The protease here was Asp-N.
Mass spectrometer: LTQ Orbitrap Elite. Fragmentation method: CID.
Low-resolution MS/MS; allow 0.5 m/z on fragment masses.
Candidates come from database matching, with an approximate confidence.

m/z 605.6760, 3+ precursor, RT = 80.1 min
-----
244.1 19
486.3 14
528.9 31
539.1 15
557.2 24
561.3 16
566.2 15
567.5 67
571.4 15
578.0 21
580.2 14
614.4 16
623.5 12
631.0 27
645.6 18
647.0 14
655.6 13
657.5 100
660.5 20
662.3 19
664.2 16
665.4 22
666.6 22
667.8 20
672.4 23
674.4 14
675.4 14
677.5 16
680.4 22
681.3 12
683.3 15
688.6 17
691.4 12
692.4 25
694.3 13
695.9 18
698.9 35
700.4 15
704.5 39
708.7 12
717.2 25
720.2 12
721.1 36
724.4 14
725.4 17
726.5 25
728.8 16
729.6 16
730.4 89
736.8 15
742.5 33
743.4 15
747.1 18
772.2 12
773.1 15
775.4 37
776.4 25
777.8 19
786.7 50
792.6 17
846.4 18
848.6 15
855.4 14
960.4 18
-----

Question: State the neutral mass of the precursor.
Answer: In daltons, 1814.006, from (m/z − 1.00728) × 3.

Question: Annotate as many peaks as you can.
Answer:
486.3,y4
614.4,y5 +K
742.5,y6 +Q
855.4,y7 +L
680.4,y12 2+
567.5,y15 3+ +RAL
704.5,b6
775.4,b7 +A
846.4,b8 +A
960.4,b9 +N
665.4,b12 2+ +LQK
786.7,b14 2+ +EL
721.1,b13-H2O 2+
244.1,y2 or a2
557.2,b5 or b15 3+
743.4,y6 M+1

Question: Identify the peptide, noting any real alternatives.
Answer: DRALTFAANLQKELPK
Est. probability: 99%
Next best: none

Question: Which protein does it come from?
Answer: Probable serine hydroxymethyltransferase, cytosolic (SPAC24C9.12c, O13972), residues 411 to 426.

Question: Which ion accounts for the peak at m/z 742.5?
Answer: Peak at m/z 742.5, assigned y6: the last 6 residues (QKELPK), charge 1+.